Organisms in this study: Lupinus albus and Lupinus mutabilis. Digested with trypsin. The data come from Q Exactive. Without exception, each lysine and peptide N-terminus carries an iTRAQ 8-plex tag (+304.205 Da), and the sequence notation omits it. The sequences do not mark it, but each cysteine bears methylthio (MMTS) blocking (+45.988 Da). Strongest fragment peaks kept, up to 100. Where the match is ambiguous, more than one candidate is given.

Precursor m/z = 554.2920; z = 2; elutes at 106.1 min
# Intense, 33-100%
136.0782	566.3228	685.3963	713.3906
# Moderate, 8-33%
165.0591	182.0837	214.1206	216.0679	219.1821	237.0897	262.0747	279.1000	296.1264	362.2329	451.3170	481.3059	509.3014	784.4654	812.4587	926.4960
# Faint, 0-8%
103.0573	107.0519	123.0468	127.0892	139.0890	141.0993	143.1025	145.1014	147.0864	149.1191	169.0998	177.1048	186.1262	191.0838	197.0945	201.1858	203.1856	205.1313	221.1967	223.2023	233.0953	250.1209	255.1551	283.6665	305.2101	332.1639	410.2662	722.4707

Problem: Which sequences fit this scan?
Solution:
* GFGFVNY (firm)

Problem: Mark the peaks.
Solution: y2+ 296.1264 | b1+ 362.2329 | b2+ 509.3014 | b3+ 566.3228 | b4+ 713.3906 | b5+ 812.4587 | b6+ 926.4960 | y2-NH3+ 279.1000 | a2+ 481.3059 | a4+ 685.3963 | a5+ 784.4654 | intact tag 305.2101

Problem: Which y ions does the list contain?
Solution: y2.